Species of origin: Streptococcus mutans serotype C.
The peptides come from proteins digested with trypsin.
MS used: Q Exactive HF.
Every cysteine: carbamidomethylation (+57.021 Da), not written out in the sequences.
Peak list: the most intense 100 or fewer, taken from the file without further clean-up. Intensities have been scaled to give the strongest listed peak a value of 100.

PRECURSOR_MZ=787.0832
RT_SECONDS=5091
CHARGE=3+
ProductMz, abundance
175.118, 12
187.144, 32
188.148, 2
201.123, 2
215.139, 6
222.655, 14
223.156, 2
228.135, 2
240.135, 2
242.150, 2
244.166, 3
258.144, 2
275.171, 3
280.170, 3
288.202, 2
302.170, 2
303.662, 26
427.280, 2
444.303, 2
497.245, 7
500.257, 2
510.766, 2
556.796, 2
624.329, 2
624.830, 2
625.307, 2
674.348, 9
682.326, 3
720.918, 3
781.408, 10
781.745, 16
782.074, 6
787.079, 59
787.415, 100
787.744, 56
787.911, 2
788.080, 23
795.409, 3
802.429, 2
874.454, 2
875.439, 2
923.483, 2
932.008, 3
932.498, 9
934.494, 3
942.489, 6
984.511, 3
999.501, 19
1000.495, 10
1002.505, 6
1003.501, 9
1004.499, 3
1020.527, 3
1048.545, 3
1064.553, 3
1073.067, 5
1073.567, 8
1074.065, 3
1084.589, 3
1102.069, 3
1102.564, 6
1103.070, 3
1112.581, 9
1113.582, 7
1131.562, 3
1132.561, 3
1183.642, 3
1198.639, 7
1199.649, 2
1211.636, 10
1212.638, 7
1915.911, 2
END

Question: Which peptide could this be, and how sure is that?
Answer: RPQDQGLFGIVQGAGFEDLRR, 99%

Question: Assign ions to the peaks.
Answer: 787.42 is prec+++ iso1 | 787.08 is prec+++ | 787.74 is prec+++ iso2 | 788.08 is prec+++ iso3 | 999.50 is b9 | 781.75 is prec-NH3+++ iso1 | 222.66 is y3++ | 175.12 is y1 | 781.41 is prec-NH3+++ | 1000.50 is b9 iso1 | 1211.64 is b11 | 1112.58 is b10 | 1003.50 is y9-NH3 | 497.25 is b4 | 1212.64 is b11 iso1 | 1113.58 is b10 iso1 | 1002.51 is y9-H2O | 1102.56 is y20++ iso1 | 782.07 is prec-NH3+++ iso2 | 942.49 is b8 | 1103.07 is y20++ iso2 | 280.17 is y4++ | 795.41 is b7 | 1004.50 is y9-NH3 iso1 | 932.01 is y17++ | 1020.53 is y9 | 1102.07 is y20++ | 1131.56 is y10-NH3 | 1132.56 is y10-NH3 iso1 | 1084.59 is a10 | 682.33 is b6 | 1915.91 is b18 | 624.33 is y11++ | 223.16 is y3++ iso1 | 556.80 is b10++ | 874.45 is y7-H2O | 923.48 is y17-NH3++ | 625.31 is b5 | 624.83 is y11++ iso1 | 500.26 is b9++ | 510.77 is y9++ | 875.44 is y7-NH3 | 444.30 is y3 | 228.14 is VQ internal | 427.28 is y3-NH3

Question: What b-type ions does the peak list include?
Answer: b4, b5, b6, b7, b8, b9, b10, b11 and b18.